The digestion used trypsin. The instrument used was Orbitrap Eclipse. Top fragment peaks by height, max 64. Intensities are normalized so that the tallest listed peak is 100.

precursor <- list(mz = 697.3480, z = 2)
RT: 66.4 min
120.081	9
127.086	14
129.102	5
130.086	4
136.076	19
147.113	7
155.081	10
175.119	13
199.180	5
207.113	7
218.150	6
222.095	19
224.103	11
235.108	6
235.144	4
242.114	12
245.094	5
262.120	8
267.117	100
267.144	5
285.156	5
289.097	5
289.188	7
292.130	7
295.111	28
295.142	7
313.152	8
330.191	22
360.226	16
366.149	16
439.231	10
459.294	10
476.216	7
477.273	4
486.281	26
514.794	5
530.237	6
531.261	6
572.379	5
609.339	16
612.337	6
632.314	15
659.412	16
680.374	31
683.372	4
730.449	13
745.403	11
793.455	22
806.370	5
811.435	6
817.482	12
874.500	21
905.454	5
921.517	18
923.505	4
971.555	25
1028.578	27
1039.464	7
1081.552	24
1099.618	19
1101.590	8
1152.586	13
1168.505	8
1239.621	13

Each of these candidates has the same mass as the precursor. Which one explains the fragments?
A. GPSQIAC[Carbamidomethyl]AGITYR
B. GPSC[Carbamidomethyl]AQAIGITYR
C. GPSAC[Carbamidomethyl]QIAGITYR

C - GPSAC[Carbamidomethyl]QIAGITYR. The matched b and y ions number 8 for A, 9 for B and 12 for C.

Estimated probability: 0.99
Explained peaks:
mz,ion
127.086,a2
136.076,immonium Y
155.081,b2
175.119,y1
224.103,b3-H2O
242.114,b3
285.156,a4
295.142,b4-H2O
313.152,b4
439.231,y3
609.339,y5
680.374,y6
793.455,y7
921.517,y8
1081.552,y9
1152.586,y10
1239.621,y11
Probable second peptide in the scan: MYAGPGSASLVAAAK, charge 2, m/z 697.36; its peaks: y1 147.113, y2 218.150, y3 289.188, b2 295.111, y4 360.226, b3 366.149, y5 459.294, y6 572.379, y7 659.412, y8 730.449, y9 817.482, y10 874.500, y11 971.555, y12 1028.578, y13 1099.618